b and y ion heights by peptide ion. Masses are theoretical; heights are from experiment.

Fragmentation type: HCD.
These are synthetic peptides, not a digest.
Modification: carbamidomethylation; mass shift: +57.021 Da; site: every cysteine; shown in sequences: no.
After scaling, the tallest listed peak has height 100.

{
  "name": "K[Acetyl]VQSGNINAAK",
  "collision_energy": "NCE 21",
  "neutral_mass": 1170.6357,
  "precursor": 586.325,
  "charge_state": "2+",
  "mass": [147.1128,218.1499,270.1812,398.2398,403.2299,451.7382,485.2718,687.3784,769.4203,774.4105,902.4690,1001.5374],
  "abundance": [4,4,55,23,11,9,4,18,3,34,100,5],
  "ion": ["y1","y2","b2","b3","y4","y9 2+","b4","y7","b7","y8","y9","y10"]
}

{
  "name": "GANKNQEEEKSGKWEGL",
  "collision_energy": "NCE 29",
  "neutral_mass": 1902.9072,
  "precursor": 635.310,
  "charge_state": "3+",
  "mass": [129.0659,132.1019,189.1234,243.1088,371.2037,452.7480,485.2467,517.2693,581.7906,608.2836,613.3052,636.7944,689.3617,700.8419,742.3478,767.3626,776.3937,831.4101,871.3904,888.4316,1000.4330],
  "abundance": [57,71,71,43,14,29,14,29,29,14,29,14,43,29,43,71,100,43,29,29,29],
  "ion": ["b2","y1","y2","b3","b4","y8 2+","b5","y9 2+","y10 2+","b11 2+","b6","b12 2+","y6","b13 2+","b7","y13 2+","y7","y14 2+","b8","y15 2+","b9"]
}

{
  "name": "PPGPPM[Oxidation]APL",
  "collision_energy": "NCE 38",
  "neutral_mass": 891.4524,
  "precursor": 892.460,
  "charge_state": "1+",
  "mass": [195.1128,229.1547,252.1343,300.1918,349.1870,446.2398,447.2272,544.2800,593.2752,641.3327,664.3123,698.3542,795.4069],
  "abundance": [13,44,68,12,100,8,3,10,5,38,8,4,13],
  "ion": ["b2","y2","b3","y3","b4","b5","y4","y5","b6","y6","b7","y7","y8"]
}

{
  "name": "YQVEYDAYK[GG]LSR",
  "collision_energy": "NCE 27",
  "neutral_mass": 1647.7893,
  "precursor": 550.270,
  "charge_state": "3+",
  "mass": [175.1190,262.1510,292.1292,309.1901,375.2350,390.7218,426.2403,483.7538,520.2402,565.2855,617.3729,629.8068,679.3409,743.3702,780.4363,798.3304,851.4734,869.3676,966.5003,1129.5636,1258.6062],
  "abundance": [22,40,100,16,71,30,22,5,11,43,74,24,64,6,50,15,34,8,35,39,12],
  "ion": ["y1","y2","b2","y4 2+","y3","y5 2+","y6 2+","y7 2+","b4","y8 2+","y4","y9 2+","y10 2+","y11 2+","y5","b6","y6","b7","y7","y8","y9"]
}

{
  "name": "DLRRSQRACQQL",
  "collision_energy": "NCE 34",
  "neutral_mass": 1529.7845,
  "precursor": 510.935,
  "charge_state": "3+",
  "mass": [132.1019,271.1639,456.7597,492.2783,572.2936,573.7935,636.3229,700.3522],
  "abundance": [60,20,20,30,100,10,100,30],
  "ion": ["y1","b4 2+","b7 2+","b8 2+","b9 2+","y9 2+","b10 2+","b11 2+"]
}

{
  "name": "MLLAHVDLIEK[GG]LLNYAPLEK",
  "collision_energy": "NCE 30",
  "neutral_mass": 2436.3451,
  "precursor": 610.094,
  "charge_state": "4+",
  "mass": [147.1128,245.1318,276.1554,486.2922,557.3293,566.3119,651.8745,665.3803,670.3737,694.0527,716.3958,720.3926,721.4062,731.7474,745.9236,769.4421,772.9377,780.4073,834.4356,886.9933,893.4913,936.5275,947.5197,1006.5754,1040.5754,1060.6038,1135.6180],
  "abundance": [12,29,13,100,48,8,11,5,10,19,11,48,19,46,5,32,9,12,89,7,24,5,56,17,6,21,7],
  "ion": ["y1","b2","y2","y4","y5","b5","y10 2+","b6","y16 3+","y17 3+","y11 2+","y6","b18 3+","y18 3+","b12 2+","y19 3+","y12 2+","b7","y7","y14 2+","b8","y15 2+","y8","b9","y17 2+","y9","b10"]
}